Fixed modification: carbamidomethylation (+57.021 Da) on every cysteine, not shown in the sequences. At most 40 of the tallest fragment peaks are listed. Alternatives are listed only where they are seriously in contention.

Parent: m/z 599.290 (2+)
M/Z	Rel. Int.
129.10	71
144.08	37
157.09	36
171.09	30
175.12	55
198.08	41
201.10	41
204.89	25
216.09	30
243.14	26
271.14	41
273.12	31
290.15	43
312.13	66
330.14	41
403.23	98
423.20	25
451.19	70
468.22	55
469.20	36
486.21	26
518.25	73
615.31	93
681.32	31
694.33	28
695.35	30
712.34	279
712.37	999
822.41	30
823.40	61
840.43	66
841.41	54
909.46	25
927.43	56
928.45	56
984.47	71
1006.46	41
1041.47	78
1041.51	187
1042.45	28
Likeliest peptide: GVGGSQPPDIDR (99%)
Elemental formula: C49H80N16O19
Calculated monoisotopic mass: 1196.5786 Da
Matched intensity: 67%
Cleavages seen: 10 of 11
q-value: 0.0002
Species: Pan troglodytes
Order not fixed by the main ion series: G1-V2
Ion assignments: {"b2": 157.09, "y1": 175.12, "a4": 243.14, "b4": 271.14, "y2-NH3": 273.12, "y2": 290.15, "internal GGSQ": 330.14, "y3": 403.23, "b6-H2O": 468.22, "b6-NH3": 469.20, "y4": 518.25, "y5": 615.31, "y6-NH3": 695.35, "y6": 712.37, "y7-H2O": 822.41, "y7-NH3": 823.40, "y7": 840.43, "y8-H2O": 909.46, "y9": 984.47, "b11-NH3": 1006.46, "y10": 1041.51}

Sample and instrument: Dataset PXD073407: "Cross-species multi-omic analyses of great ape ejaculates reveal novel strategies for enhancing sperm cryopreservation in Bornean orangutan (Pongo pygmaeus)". The study's record names Pan troglodytes and Pongo pygmaeus. Sample conditions: material: seminal plasma. The peptides result from digestion with trypsin. Measured on Orbitrap Fusion.